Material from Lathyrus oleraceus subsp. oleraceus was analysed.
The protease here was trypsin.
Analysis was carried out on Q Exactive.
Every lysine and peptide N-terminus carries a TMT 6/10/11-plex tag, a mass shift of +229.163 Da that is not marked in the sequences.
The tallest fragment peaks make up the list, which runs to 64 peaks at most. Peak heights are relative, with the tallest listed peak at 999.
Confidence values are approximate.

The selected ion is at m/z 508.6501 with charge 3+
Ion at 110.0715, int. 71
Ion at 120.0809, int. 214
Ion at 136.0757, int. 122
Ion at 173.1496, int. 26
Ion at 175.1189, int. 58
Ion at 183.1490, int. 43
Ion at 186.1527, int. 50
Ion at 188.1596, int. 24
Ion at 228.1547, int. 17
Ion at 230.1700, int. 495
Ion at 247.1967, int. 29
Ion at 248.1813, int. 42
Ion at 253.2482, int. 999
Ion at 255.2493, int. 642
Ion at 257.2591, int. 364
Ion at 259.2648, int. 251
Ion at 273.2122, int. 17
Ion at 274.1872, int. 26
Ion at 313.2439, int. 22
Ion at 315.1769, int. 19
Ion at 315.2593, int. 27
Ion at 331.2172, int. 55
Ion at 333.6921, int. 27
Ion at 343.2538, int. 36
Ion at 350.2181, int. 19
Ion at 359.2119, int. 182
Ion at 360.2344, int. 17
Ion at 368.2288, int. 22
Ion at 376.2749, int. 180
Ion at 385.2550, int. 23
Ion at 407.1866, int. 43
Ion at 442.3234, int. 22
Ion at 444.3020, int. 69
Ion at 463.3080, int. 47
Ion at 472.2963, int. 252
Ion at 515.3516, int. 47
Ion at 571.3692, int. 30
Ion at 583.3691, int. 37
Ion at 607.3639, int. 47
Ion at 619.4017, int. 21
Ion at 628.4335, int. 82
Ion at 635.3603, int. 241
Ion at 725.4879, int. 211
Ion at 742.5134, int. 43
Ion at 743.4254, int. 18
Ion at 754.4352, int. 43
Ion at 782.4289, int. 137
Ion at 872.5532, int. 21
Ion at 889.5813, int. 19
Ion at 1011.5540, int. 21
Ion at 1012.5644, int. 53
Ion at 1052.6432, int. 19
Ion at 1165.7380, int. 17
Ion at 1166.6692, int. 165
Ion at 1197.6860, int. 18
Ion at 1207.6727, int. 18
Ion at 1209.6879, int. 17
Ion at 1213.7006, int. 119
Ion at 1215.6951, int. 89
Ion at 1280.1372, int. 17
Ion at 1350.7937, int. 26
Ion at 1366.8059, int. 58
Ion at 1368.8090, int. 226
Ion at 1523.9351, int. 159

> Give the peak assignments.
376.2749: y1 +K
742.5134: y4 +PLR
889.5813: y5 +F
1052.6432: y6 +Y
1165.7380: y7 +I
583.3691: y7^2+
359.2119: b1 +E
472.2963: b2 +I
635.3603: b3 +Y
782.4289: b4 +F
515.3516: y2-NH3
628.4335: y3-NH3
725.4879: y4-NH3
872.5532: y5-NH3
331.2172: a1
444.3020: a2
607.3639: a3
754.4352: a4
1523.9351: precursor
120.0809: F immonium
136.0757: Y immonium
230.1700: whole tag

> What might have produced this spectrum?
EIYFPLRK
Certainty: almost certain

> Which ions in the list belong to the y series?
y1, y4, y5, y6 and y7.

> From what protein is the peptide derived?
60S ribosomal protein L35 (KIW84_061856, A0A9D5A7H5, Pisum sativum), residues 111 to 118 (other genes whose proteins hold it: 1).